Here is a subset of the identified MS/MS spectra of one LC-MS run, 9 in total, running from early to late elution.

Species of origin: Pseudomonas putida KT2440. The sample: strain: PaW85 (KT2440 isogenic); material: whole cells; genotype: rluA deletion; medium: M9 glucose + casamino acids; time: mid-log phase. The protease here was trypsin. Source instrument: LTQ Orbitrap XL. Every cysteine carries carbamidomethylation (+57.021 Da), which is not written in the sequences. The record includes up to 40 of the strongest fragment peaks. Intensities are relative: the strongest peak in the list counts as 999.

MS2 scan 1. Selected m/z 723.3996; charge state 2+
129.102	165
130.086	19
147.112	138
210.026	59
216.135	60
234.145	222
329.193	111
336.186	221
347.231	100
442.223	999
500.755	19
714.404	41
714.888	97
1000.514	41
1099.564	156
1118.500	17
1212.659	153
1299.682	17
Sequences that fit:
1) IGRTEIEGSGVLSK (90%)
Organism: Pseudomonas putida
Annotation:
147.11 y1
234.15 y2
347.23 y3
1000.51 b10
500.76 b10++
1099.56 b11
1212.66 b12
1299.68 b13
129.10 y1-H2O
130.09 y1-NH3
216.14 y2-H2O
714.40 precursor-H2O++
714.89 precursor-NH3++

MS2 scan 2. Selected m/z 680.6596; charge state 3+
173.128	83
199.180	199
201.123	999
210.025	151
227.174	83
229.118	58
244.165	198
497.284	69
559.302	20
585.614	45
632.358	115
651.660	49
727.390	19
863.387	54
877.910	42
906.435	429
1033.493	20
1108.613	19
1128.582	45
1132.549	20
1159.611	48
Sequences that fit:
1) DIGPNDYHGGEGPVSVTTPK (90%)
Organism: Pseudomonas putida
Annotation:
244.17 y2
632.36 y6
1128.58 y12
877.91 y17++
585.61 y17+++
906.44 y18++
229.12 b2
201.12 a2

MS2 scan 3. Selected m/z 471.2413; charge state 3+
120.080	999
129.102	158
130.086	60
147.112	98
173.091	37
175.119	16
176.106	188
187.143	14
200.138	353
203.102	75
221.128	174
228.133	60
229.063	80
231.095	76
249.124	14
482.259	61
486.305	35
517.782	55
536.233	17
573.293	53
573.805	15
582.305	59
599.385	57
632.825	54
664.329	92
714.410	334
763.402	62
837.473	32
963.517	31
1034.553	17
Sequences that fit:
1) FTEASLVKEMEK (99%)
Organism: Pseudomonas putida
Annotation:
147.11 y1
664.33 y5
763.40 y6
963.52 y8
482.26 y8++
1034.55 y9
517.78 y9++
582.31 y10++
632.83 y11++
249.12 b2
536.23 b5
129.10 y1-H2O
130.09 y1-NH3
573.29 y10-H2O++
221.13 a2
203.10 TE-CO internal
231.10 TE internal
120.08 Imm-F

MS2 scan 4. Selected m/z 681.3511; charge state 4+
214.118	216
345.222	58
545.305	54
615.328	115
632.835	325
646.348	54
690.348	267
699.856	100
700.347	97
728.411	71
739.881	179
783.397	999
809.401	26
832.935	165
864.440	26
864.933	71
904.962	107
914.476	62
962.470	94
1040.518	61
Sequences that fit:
1) GKLNMAIADGSVSVDGREIYTAEGLR (99%)
Organism: Pseudomonas putida
Annotation:
345.22 y3
545.31 y5
646.35 y6
632.84 y11++
690.35 y12++
739.88 y13++
783.40 y14++
832.94 y15++
904.96 y17++
962.47 y18++
615.33 b6
728.41 b7
914.48 b9
1040.52 b11-H2O

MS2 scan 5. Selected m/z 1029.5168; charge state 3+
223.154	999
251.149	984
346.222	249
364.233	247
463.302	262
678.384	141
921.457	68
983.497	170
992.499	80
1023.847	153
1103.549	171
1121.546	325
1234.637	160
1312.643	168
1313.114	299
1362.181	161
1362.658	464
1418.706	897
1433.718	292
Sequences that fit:
1) HILVSSEDKCNELKAQIEAGADFAEIAK (90%)
Organism: Pseudomonas putida
Annotation:
678.38 y6
921.46 y9
992.50 y10
1121.55 y11
1234.64 y12
1433.72 y14
1103.55 y20++
1312.64 y24++
1362.18 y25++
1418.71 y26++
251.15 b2
364.23 b3
463.30 b4
983.50 b17++
346.22 b3-H2O
223.15 a2
1023.85 precursor-NH3+++

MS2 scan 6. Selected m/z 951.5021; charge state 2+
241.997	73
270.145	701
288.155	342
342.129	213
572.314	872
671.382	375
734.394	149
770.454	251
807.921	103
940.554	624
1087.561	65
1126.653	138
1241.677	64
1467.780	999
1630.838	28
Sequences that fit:
1) STVFPEDSVGLVVPQTAR (90%)
Organism: Pseudomonas putida
Annotation:
572.31 y5
671.38 y6
770.45 y7
940.55 y9
1126.65 y11
1241.68 y12
1467.78 y14
734.39 y14++
807.92 y15++
288.16 b3
270.15 b3-H2O
342.13 PED internal

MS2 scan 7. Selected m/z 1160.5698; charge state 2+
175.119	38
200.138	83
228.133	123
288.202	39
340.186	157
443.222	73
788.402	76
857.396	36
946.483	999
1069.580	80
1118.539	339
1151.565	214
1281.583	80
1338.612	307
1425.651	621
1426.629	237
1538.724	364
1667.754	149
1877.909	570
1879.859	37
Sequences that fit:
1) QVAGSPLELSGYGDPMGLMELR (99%)
Organism: Pseudomonas putida
Annotation:
175.12 y1
288.20 y2
946.48 y8
1118.54 y10
1281.58 y11
1338.61 y12
1425.65 y13
1538.72 y14
1667.75 y15
1877.91 y17
228.13 b2
443.22 b5
200.14 a2
1151.57 precursor-H2O++
340.19 PLE internal

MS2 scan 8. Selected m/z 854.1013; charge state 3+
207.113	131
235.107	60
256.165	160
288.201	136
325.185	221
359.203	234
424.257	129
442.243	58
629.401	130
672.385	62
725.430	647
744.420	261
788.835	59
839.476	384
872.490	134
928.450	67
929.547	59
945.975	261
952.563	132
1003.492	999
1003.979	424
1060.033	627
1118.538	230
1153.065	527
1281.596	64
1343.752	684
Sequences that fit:
1) AALWLDGREPGLYDMQDVLELR (90%)
Organism: Pseudomonas putida
Annotation:
288.20 y2
629.40 y5
744.42 y6
872.49 y7
1118.54 y9
1281.60 y10
945.98 y16++
1003.49 y17++
1060.03 y18++
1153.07 y19++
256.17 b3
442.24 b4

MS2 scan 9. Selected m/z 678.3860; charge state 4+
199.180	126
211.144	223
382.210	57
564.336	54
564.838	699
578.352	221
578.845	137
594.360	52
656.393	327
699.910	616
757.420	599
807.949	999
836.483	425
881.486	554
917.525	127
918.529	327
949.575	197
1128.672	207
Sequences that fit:
1) VPNAVLLEIFTDSGVGTLITNRKPR (90%)
Organism: Pseudomonas putida
Annotation:
578.35 y10++
656.39 y12++
699.91 y13++
757.42 y14++
807.95 y15++
881.49 y16++
382.21 b4
594.36 b6
836.48 b8
949.58 b9